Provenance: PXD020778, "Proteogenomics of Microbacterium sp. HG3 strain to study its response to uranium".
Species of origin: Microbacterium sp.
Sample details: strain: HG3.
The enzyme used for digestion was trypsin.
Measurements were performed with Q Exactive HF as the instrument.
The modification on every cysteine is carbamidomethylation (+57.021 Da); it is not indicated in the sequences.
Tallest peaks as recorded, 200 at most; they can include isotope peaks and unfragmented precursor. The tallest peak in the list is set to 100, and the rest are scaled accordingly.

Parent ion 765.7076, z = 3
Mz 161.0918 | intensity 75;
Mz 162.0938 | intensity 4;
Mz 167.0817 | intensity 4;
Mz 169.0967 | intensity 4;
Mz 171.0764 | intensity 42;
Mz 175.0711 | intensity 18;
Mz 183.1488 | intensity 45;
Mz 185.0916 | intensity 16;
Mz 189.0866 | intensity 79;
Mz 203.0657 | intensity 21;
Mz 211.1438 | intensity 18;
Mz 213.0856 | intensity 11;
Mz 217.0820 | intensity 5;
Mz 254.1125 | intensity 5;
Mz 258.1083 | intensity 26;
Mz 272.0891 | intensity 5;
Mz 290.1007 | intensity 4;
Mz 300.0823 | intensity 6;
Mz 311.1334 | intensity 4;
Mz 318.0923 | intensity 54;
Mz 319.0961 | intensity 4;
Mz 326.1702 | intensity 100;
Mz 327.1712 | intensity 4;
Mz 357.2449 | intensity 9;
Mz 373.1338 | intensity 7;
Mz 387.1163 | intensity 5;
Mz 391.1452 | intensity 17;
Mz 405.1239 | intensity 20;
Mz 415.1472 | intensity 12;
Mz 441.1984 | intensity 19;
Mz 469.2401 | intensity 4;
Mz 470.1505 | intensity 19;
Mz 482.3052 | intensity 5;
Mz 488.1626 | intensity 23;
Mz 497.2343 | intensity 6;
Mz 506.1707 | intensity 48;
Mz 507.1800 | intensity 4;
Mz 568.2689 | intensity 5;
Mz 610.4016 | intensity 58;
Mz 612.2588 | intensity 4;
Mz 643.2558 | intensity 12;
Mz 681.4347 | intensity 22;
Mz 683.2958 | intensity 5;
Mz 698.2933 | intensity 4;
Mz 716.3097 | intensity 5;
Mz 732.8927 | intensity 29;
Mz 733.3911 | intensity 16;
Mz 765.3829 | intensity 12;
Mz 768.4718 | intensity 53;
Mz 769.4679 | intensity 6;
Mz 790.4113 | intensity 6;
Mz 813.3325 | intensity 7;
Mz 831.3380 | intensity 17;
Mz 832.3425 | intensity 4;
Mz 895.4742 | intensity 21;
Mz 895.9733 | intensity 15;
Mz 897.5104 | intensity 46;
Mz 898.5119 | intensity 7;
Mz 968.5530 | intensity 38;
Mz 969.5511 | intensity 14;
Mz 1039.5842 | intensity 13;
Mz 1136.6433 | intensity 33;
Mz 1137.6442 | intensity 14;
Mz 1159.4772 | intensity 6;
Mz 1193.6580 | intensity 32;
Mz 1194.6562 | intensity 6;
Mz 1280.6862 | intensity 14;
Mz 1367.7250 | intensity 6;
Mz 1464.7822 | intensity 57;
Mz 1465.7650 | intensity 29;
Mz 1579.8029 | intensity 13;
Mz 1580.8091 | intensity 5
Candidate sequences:
1) TSSDDPIDPSSGPAAESAPRPLK	almost certain
Mods: none | Elemental formula: C96H155N27O38 | Calculated mass: 2294.1026 Da | Explained intensity: 91% | Neutral mass: 2294.101 Da | Order not fixed by the main ion series: T1-S2, S3-D4, P6-I7, P19-R20, P21-K23
Ion assignments: 161.09 a2, 162.09 a2 isotope, 167.08 internal-PS-18, 169.10 internal-PA, 171.08 b2-18, 175.07 internal-SS, 183.15 internal-PI-28, 185.09 internal-PS, 189.09 b2, 203.07 internal-SD, 211.14 internal-PI, 213.09 internal-DP, 217.08 internal-ES, 258.11 b3-18, 300.08 internal-SDD-18, 318.09 internal-SDD, 319.10 internal-SDD isotope, 326.17 internal-DPI, 327.17 internal-DPI isotope, 357.24 y3, 373.13 b4-18, 391.15 b4, 405.12 internal-SSDD, 415.15 internal-SDDP, 441.20 internal-DDPI, 488.16 b5-18, 497.23 internal-PSSGPA, 506.17 b5, 610.40 y5, 681.43 y6, 698.29 b7-18, 716.31 b7, 732.89 y15(2+), 733.39 y15(2+) isotope, 768.47 y7, 790.41 y16(2+), 813.33 b8-18, 831.34 b8, 832.34 b8 isotope, 895.47 y18(2+), 895.97 y18(2+) isotope, 897.51 y8, 898.51 y8 isotope, 968.55 y9, 969.55 y9 isotope, 1039.58 y10, 1136.64 y11, 1137.64 y11 isotope, 1159.48 b12, 1193.66 y12, 1194.66 y12 isotope, 1280.69 y13, 1367.73 y14, 1464.78 y15, 1579.80 y16, 1580.81 y16 isotope